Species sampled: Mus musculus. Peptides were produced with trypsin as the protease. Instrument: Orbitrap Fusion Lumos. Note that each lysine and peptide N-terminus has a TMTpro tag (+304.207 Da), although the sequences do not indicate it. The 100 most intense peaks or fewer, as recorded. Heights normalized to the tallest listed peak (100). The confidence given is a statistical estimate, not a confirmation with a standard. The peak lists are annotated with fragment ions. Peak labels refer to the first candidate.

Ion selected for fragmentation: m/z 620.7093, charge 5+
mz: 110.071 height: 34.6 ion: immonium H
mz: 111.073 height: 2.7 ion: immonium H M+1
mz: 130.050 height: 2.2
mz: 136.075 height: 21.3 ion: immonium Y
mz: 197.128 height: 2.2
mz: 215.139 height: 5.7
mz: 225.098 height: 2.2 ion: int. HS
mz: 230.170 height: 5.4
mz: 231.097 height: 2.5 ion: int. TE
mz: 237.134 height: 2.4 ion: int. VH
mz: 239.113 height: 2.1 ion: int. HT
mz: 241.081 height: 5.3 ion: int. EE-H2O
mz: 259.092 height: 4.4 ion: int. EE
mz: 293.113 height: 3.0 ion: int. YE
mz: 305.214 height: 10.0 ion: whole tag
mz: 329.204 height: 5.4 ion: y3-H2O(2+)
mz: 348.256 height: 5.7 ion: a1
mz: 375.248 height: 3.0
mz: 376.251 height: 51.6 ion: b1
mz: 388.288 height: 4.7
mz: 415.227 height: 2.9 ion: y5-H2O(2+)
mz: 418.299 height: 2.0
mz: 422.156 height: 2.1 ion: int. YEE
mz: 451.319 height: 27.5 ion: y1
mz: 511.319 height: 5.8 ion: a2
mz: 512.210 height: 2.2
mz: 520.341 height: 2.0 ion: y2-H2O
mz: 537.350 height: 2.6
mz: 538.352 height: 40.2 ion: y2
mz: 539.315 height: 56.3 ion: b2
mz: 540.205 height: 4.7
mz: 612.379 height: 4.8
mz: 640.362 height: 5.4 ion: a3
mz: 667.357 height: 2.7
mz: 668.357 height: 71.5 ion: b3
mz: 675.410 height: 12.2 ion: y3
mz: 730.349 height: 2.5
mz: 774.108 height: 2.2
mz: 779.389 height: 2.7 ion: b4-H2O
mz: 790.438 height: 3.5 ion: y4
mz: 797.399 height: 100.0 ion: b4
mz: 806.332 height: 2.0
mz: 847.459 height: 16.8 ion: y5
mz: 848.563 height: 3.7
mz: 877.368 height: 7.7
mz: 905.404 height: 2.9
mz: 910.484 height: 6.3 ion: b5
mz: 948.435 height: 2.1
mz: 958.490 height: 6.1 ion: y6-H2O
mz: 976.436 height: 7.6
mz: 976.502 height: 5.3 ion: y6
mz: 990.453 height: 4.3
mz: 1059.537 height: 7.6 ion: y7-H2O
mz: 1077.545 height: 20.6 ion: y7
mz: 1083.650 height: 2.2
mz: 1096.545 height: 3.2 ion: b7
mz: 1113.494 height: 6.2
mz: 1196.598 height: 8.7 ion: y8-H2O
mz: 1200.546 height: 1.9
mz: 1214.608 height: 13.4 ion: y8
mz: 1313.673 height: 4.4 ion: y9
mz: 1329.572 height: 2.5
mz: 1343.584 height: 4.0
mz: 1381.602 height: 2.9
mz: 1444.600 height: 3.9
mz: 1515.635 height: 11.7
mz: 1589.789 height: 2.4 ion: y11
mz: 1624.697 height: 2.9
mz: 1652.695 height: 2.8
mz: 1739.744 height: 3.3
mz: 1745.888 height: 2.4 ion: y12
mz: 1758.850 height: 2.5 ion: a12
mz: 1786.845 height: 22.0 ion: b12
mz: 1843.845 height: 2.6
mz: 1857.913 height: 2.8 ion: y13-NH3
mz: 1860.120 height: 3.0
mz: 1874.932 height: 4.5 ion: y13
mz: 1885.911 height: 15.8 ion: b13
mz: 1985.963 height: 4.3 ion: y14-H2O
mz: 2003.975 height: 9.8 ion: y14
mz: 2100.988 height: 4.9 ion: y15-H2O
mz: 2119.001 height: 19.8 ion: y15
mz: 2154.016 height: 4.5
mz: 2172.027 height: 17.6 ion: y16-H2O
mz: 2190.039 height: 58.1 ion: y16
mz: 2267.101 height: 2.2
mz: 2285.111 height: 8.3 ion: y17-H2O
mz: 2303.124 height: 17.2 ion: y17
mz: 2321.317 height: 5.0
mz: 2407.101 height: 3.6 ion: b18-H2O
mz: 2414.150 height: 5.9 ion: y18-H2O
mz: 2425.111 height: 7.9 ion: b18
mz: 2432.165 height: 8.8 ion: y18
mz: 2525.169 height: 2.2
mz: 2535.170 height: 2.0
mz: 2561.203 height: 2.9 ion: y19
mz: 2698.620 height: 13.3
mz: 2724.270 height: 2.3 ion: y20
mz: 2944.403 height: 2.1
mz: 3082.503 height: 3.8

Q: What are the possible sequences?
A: AYEEIADEERFEVHTEGDHSK - 99%

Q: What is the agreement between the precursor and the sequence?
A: That is an error of +0.7 ppm, since the calculated m/z is 620.7088.

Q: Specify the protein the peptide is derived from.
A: Myomesin 2 (Myom2, Q14BI5), residues 946 to 966.

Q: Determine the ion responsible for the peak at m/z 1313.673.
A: It is y9 at m/z 1313.673: the last 9 residues (VHTEGDHSK), charge 1+.